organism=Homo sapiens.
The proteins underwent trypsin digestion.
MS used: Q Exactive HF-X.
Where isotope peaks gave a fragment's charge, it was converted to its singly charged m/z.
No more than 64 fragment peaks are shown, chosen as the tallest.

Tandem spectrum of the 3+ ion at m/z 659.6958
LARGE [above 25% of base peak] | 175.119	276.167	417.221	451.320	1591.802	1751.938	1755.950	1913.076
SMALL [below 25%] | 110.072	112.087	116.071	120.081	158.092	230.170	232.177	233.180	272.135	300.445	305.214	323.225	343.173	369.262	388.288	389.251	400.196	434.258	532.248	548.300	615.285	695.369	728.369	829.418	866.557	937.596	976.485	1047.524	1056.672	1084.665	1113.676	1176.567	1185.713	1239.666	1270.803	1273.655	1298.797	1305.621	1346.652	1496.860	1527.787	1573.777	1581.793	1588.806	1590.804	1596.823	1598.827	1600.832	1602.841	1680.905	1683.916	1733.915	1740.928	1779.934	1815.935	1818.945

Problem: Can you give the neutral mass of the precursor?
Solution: 1976.066 Da [(m/z − 1.00728) × 3].

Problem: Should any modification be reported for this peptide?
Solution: Yes. The peptide carries the following: a TMTpro tag on the N-terminus, a TMTpro tag on K1 and oxidation on M7.

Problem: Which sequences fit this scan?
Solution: [TMTpro]-K[TMTpro]EAFTIM[Oxidation]DQNR
Conf.: 0.98

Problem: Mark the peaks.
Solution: imm. R-NH3 at 112.09, imm. F at 120.08, y1-NH3 at 158.09, y1 at 175.12, y2-NH3 at 272.14, tag ion at 305.21, b1^2+ at 369.26, y3-NH3 at 400.20, y3 at 417.22, y4 at 532.25, y5-CH4SO at 615.29, y6-CH4SO at 728.37, y7-CH4SO at 829.42, b2 at 866.56, b3 at 937.60, y8-CH4SO at 976.49, y9-CH4SO at 1047.52, a4 at 1056.67, b4 at 1084.67, y10-CH4SO at 1176.57, b5 at 1185.71, a6 at 1270.80, b6 at 1298.80, b8-CH4SO at 1496.86

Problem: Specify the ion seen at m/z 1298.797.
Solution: The ion b6 gives the peak at m/z 1298.797; it corresponds to the first 6 residues (KEAFTI), charge 1+.